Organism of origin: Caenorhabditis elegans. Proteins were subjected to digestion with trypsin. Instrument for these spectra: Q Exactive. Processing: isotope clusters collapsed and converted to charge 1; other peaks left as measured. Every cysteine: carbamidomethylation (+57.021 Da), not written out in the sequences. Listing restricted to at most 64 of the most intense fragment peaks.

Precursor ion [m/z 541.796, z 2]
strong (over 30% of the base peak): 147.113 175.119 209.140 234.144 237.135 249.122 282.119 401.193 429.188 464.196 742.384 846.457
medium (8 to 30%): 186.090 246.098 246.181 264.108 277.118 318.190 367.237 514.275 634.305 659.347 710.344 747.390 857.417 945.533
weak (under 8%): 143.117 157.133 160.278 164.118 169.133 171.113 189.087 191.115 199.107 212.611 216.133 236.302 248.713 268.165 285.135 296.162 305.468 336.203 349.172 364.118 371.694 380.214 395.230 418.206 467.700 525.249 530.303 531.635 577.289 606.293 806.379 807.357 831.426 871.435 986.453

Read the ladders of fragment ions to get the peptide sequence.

Precursor record: m/z 541.796 | charge 2+ | neutral mass 1081.577 Da.

y series, C-terminal end first, starting from the mass of water plus a proton (19.018):
y1 147.113: +128.095 = K
y2 234.144: +87.031 = S
y3 349.172: +115.028 = D
y4 464.196: +115.024 = possibly D
y5 577.289: +113.093 = L/I
y6 634.305: +57.016 = G
y7 747.390: +113.085 = L/I
y8 846.457: +99.067 = V
y9 945.533: +99.076 = V
Remaining mass between the last y ion and MH+: 137.05 = H

b ladder from the N-terminus, baseline proton = 1.007:
b2 237.135: +236.128 = possibly H + V
b3 336.203: +99.068 = V

Together the steps give HVVLGL{115.024}DSK, with each open stretch written as its mass. Mass does not tell L from I, so L stands for either.

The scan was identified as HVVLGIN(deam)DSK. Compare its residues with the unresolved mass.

Gap 115.024 -> N(deam) (115.027)
The peptide's calculated mass is 1081.577 Da.

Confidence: near certain, 99%
Marked peaks: 209.140 -> a2, 147.113 -> y1, 237.135 -> b2, 234.144 -> y2, 846.457 -> y8, 464.196 -> y4, 747.390 -> y7, 318.190 -> b3-18, 945.533 -> y9, 634.305 -> y6, 349.172 -> y3, 336.203 -> b3, 577.289 -> y5, 216.133 -> y2-18